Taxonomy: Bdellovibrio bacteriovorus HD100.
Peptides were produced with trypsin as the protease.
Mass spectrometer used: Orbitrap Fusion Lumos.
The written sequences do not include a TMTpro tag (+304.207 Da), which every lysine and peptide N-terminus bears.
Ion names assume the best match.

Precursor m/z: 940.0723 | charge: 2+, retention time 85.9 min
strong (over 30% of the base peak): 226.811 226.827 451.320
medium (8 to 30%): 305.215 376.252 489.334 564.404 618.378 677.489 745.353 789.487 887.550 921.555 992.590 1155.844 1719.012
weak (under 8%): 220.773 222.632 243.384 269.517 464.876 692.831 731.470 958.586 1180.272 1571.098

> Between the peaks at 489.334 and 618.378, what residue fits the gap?
The step is 129.044; glutamate (E) has residue mass 129.043 and matches it.

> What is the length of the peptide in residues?
12 amino acid residues.

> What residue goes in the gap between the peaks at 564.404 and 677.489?
The match is leucine or isoleucine (L/I): gap 113.085, residue mass 113.084.

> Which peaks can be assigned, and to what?
* 451.320 = y1 +K
* 564.404 = y2 +L
* 677.489 = y3 +I
* 921.555 = y5 +DE
* 992.590 = y6 +A
* 376.252 = b1 +A
* 489.334 = b2 +I
* 618.378 = b3 +E
* 731.470 = b4 +L
* 887.550 = b6 +GV
* 958.586 = b7 +A
* 305.215 = intact tag

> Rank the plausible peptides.
1) AIELGVADEILK [confident, 99%]

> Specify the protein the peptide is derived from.
Probable chemoreceptor glutamine deamidase CheD (cheD, A0A162H134), residues 493 to 504.

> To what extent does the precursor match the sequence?
Theoretical m/z 940.0734; mass error -1.2 ppm.

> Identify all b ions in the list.
b1, b2, b3, b4, b6 and b7.